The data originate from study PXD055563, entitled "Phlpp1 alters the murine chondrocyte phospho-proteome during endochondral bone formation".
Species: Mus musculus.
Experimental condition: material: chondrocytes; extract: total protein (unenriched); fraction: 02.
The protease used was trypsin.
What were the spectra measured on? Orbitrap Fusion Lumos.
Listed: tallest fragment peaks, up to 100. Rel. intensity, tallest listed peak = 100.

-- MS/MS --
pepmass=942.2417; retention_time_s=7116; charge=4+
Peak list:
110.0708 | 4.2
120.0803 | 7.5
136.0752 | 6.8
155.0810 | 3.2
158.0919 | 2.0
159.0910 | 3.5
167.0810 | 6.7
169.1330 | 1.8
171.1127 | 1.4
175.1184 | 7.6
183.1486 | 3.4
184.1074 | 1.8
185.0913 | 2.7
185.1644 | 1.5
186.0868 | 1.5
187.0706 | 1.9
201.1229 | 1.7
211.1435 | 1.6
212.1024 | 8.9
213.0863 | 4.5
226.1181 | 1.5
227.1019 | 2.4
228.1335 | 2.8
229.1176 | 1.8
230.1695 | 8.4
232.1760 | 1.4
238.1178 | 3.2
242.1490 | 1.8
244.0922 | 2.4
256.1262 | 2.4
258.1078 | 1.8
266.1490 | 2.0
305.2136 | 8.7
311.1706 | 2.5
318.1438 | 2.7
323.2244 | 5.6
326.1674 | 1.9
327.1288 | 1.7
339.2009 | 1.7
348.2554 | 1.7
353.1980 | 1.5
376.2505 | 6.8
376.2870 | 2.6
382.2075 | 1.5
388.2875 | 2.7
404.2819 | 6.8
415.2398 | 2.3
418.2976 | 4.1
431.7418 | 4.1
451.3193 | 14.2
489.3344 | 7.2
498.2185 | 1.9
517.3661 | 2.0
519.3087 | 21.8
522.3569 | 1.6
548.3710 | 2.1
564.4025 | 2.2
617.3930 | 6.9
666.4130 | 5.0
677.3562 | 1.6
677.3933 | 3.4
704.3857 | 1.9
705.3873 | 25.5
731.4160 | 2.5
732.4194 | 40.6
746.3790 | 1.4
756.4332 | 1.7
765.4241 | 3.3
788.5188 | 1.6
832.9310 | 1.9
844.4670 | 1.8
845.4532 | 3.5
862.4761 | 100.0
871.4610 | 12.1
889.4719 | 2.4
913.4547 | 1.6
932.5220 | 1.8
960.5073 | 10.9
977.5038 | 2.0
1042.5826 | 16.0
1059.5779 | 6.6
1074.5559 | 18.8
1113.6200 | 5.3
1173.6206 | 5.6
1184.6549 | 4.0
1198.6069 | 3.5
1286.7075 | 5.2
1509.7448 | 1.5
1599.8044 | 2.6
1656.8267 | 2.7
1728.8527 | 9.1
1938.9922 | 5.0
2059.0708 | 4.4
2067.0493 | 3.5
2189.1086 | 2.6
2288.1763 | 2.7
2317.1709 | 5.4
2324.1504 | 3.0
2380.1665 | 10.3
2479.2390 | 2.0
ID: (tmtpro)-ALQDPNVAAFM(ox)VEPIQGEAGVIVPDPGYLTGVR with a sodium ion in place of a proton (+21.982 Da) (unlocalised)
Est. probability: 90%
Competing matches: none
Organism: Mus musculus | Measured neutral mass: 3764.938 Da
Assigned peaks: y_1 +R at 175.1184, y_7 at 765.4241, y_8 +P at 862.4761, y_8^2 at 431.7418, y_9 +D at 977.5038, y_10 +P at 1074.5559, y_11 +V at 1173.6206, y_12 +I at 1286.7075, y_21 at 2189.1086, y_22 +V at 2288.1763, b_1 +(tmtpro)-A at 376.2505, b_2 +L at 489.3344, b_3 +Q at 617.3930, b_4 +D at 732.4194, b_7 +PNV at 1042.5826, b_8 +A at 1113.6200, b_9 +A at 1184.6549, b_13 at 1728.8527, b_15 +PI at 1938.9922, b_16 +Q at 2067.0493, b_19 +GEA at 2324.1504, y_1-NH3 at 158.0919, y_8-H2O at 844.4670, y_8-NH3 at 845.4532, b_20-CH4SO at 2317.1709, a_1 at 348.2554, int PG at 155.0810, int VA at 171.1127, int PI-CO at 183.1486, int PN-CO at 184.1074, int DP-CO at 185.0913, int QG at 186.0868, int GE at 187.0706, int PI at 211.1435, int PN at 212.1024, int DP at 213.0863, int AGV at 228.1335, int LQ at 242.1490, int QD at 244.0922, int GEA at 258.1078, int PNV at 311.1706, int PGY at 318.1438, int DPN at 327.1288, int PIQ at 339.2009, int PNVA at 382.2075, F immonium at 120.0803, Y immonium at 136.0752, intact tag at 305.2136